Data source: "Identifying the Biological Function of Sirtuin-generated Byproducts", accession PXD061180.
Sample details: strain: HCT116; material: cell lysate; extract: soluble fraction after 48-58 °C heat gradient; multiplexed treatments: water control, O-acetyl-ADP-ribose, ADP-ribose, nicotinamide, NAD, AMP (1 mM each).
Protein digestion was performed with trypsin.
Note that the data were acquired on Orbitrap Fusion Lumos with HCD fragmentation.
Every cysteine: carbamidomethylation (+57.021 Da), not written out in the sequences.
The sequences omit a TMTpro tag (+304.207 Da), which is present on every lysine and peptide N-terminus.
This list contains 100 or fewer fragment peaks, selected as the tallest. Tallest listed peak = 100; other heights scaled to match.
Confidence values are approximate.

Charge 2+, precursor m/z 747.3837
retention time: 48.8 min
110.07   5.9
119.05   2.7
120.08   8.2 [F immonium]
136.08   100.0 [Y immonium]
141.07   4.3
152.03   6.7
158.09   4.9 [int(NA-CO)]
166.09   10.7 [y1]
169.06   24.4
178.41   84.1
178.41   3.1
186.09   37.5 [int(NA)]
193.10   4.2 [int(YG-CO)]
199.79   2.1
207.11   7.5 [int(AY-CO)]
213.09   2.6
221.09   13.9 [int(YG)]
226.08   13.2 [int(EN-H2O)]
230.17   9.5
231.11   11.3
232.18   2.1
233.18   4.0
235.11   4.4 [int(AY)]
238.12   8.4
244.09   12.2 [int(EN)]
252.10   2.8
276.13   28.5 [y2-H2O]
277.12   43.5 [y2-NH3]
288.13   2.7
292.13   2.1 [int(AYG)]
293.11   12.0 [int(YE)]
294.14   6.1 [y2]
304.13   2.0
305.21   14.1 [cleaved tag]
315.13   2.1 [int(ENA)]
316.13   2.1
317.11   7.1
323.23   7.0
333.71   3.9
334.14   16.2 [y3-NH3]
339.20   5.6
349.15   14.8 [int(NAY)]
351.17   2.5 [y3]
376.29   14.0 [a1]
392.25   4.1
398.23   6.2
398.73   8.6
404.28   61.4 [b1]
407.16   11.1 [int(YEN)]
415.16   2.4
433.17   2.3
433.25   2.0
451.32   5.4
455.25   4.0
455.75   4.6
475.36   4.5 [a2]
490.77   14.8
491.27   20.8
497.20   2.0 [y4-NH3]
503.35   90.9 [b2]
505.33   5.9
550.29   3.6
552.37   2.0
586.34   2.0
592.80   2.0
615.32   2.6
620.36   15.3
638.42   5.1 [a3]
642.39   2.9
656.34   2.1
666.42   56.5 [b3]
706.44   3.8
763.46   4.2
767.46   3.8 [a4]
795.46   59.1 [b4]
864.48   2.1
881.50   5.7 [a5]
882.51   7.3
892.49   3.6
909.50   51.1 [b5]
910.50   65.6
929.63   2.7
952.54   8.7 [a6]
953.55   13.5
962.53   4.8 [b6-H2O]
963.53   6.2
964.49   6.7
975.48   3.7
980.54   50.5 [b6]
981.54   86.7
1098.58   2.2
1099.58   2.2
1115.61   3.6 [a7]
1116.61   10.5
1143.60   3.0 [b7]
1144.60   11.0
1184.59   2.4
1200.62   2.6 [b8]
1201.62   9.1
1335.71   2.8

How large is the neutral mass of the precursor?
1492.753 Da = 2 × (m/z − 1.00728).

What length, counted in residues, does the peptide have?
10 residues in total.

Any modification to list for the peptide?
No, none to report.

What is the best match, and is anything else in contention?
{"VVYENAYGQF": "firm, 99%"}

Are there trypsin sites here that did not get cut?
None present.

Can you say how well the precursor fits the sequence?
Since the calculated m/z is 747.3834, the error works out to +0.4 ppm.

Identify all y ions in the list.
y1, y2 and y3.